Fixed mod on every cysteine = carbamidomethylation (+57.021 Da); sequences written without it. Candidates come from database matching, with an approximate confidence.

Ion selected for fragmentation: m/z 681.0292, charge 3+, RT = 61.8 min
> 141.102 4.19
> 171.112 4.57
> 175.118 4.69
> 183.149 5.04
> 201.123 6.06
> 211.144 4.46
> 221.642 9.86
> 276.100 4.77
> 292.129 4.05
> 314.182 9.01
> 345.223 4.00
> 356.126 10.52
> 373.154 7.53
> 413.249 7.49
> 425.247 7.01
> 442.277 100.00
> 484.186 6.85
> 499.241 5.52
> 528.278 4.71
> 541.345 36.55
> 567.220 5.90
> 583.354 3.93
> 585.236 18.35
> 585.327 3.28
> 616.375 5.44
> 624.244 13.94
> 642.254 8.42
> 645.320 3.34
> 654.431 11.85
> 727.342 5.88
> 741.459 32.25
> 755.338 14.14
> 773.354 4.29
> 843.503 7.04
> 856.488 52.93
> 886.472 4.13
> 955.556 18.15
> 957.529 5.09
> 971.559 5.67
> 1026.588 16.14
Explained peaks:
y1+ +R	175.118
y3+ +IG	345.223
y4+ +P	442.277
y4++	221.642
y5+ +V	541.345
y6+ +L	654.431
y7+ +S	741.459
y8+ +D	856.488
y9+ +V	955.556
y10+ +A	1026.588
b7+	773.354
y4-NH3+	425.247
b3-H2O+	356.126
b4-H2O+	484.186
b5-H2O+	585.236
b6-H2O+	642.254
b7-H2O+	755.338
b8-H2O++	499.241
internal GI	171.112
internal PI-CO	183.149
internal SL	201.123
internal PI	211.144
internal M(ox)Q	276.100
internal K(gg)A	314.182
internal PM(ox)Q	373.154
internal GIK(gg)	413.249
internal K(gg)AVD	528.278
Top hit: EPM(ox)QTGIK(gg)AVDSLVPIGR
Certainty: moderate, 80%
Could also be: EPM(ox)QTGLK(gg)AVDSLVPIGR (very weak, 15%)
These differ only by I and L, which have the same mass.

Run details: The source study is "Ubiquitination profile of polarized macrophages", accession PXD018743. Sample from Mus musculus. Cleaved with trypsin. Setup: Q Exactive, HCD.